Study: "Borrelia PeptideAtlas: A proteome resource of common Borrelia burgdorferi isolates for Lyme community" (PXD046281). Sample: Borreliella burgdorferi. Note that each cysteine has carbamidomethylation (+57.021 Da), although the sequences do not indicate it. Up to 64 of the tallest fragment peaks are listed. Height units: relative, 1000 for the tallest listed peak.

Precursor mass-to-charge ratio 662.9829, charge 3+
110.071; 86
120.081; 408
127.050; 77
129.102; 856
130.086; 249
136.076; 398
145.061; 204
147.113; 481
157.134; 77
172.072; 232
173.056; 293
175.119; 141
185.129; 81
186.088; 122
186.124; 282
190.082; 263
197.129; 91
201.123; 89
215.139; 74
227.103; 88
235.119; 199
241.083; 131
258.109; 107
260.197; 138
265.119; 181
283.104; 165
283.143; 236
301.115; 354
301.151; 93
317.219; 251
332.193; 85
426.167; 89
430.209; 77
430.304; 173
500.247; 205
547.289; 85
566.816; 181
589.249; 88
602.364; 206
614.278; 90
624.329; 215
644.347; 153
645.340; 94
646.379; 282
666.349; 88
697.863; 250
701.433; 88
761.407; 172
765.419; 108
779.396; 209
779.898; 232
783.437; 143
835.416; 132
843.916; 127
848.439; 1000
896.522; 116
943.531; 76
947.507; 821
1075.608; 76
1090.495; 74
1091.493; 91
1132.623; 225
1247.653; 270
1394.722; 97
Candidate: N[+0.9840]GQEYFDGKVSDSELGIK
Match confidence: fairly confident, 95%
Other contenders: NGQ[+0.9840]EYFDGKVSDSELGIK [doubtful, 5%]
Chemical formula: C86H131N21O33; Theoretical neutral mass: 1985.9218 Da; Bonds covered: 15 of 17; Observed mass: 1985.927 Da; Order taken from the database: N1-G2, S13-E14
Fragment assignments under the best match: 848.439 -> y8, 129.102 -> y1-H2O, 947.507 -> y9, 147.113 -> y1, 120.081 -> imm. F, 136.076 -> imm. Y, 301.115 -> b3, 173.056 -> b2, 646.379 -> y6, 186.124 -> internal GK, 1247.653 -> y12, 317.219 -> y3, 697.863 -> y13++, 130.086 -> y1-NH3, 779.898 -> y14++ M+1, 1132.623 -> y11, 624.329 -> y12++, 779.396 -> y14++, 145.061 -> a2, 566.816 -> y11++, 430.304 -> y4, 761.407 -> y7, 283.104 -> b3-H2O, 260.197 -> y2, 843.916 -> y15++, 186.088 -> internal GQ, 258.109 -> internal QE, 1394.722 -> y13, 301.151 -> internal DGK, 426.167 -> internal YFD, 1075.608 -> y10